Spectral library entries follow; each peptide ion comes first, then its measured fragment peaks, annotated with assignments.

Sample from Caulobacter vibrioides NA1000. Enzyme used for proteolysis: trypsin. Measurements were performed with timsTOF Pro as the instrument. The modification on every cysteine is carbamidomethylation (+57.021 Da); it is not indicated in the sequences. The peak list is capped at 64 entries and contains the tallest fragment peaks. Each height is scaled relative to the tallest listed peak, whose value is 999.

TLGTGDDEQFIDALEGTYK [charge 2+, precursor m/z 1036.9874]
[428.1434, 12]
[468.2445, 50] = y4
[545.2550, 14] = b6
[575.1972, 14]
[579.2777, 11] = y5-H2O
[597.2755, 30]
[597.2924, 36] = y5
[660.2812, 14] = b7
[661.2892, 14]
[703.2527, 10]
[710.3727, 26] = y6
[722.3436, 11]
[772.3133, 10]
[781.4047, 44] = y7
[789.3232, 18] = b8
[894.4142, 10]
[896.4338, 53] = y8
[898.4540, 16]
[900.3958, 31]
[917.3807, 17] = b9
[986.4614, 12] = y18++
[1006.9747, 11]
[1009.5208, 69] = y9
[1156.5828, 19] = y10
[1157.5795, 48]
[1177.5400, 20] = b11
[1285.6421, 11]
[1841.8232, 23]
[1844.8773, 16]
[1858.8296, 184] = y17
[2017.0195, 43]
[2036.9539, 29]
[2054.9458, 136]
[2072.9683, 999] = precursor
[2077.0605, 13]
Estimated confidence: 99%

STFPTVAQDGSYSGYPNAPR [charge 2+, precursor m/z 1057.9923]
[272.1730, 34] = y2
[298.1745, 18] = PTV internal
[318.1426, 37] = b3-H2O
[386.2415, 13]
[516.2421, 22] = b5-H2O
[516.2820, 15]
[534.2528, 17] = b5
[534.2620, 17]
[536.2681, 10]
[554.3045, 259] = y5
[587.3178, 29]
[589.3010, 12]
[597.3030, 31]
[615.3114, 95] = b6-H2O
[617.3163, 26]
[633.3258, 98] = b6
[637.2858, 16]
[655.3083, 22]
[668.3444, 20]
[686.3428, 14]
[686.3568, 29] = b7-H2O
[704.3572, 30] = b7
[774.3875, 22] = y7
[775.3907, 28]
[800.4557, 21]
[814.4163, 17] = b8-H2O
[832.4195, 32] = b8
[861.4200, 67] = y8
[883.4119, 16]
[959.5093, 11]
[1024.4839, 28] = y9
[1112.5231, 14]
[1168.5497, 41] = y11
[1283.5571, 22] = y12
[1411.6372, 17] = y13
[1482.6705, 58] = y14
[1483.6172, 10]
[1779.8317, 266] = y17
[1926.8956, 163] = y18
[1928.9067, 48]
[2077.9705, 26]
[2096.9534, 153]
[2114.9792, 999] = precursor
[2116.0991, 150]
Estimated confidence: 99%